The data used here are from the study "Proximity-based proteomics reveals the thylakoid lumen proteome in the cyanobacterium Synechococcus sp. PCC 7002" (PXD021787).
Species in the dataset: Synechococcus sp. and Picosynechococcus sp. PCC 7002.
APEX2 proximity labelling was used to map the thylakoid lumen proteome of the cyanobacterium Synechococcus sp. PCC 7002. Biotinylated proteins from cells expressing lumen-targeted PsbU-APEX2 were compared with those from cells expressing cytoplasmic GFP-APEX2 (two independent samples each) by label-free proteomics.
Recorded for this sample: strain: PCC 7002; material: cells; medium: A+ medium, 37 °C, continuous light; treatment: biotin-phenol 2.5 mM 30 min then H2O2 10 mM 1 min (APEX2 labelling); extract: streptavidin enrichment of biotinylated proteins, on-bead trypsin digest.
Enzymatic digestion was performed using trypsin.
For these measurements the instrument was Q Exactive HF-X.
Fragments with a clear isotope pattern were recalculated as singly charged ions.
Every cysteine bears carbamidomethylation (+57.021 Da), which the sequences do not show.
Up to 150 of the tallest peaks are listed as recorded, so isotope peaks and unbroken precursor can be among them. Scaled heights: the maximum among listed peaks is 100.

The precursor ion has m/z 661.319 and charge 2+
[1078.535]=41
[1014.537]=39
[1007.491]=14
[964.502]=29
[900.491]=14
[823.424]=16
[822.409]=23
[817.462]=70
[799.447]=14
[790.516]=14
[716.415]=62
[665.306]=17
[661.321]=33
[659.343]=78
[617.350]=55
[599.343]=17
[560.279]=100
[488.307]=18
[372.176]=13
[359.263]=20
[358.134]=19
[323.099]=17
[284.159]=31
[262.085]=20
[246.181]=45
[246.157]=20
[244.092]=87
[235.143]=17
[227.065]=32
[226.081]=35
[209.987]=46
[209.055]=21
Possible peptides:
  DQNM[Oxidation]TVEELVK | confident, 99%
Chemical formula: C54H92N14O22S
Calculated mass: 1320.6231 Da
Bond coverage: 8 of 10
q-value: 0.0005
Order not shown by the fragments: D1-Q2, V10-K11
Interpreted peaks: 226.081 b2-H2O | 227.065 b2-NH3 | 244.092 b2 | 246.181 y2 | 262.085 NM[Oxidation] internal | 358.134 b3 | 359.263 y3 | 372.176 EEL internal | 488.307 y4 | 599.343 y5-H2O | 617.350 y5 | 661.321 parent²⁺ | 716.415 y6 | 799.447 y7-H2O | 817.462 y7 | 964.502 y8 | 1014.537 y9-CH4SO | 1078.535 y9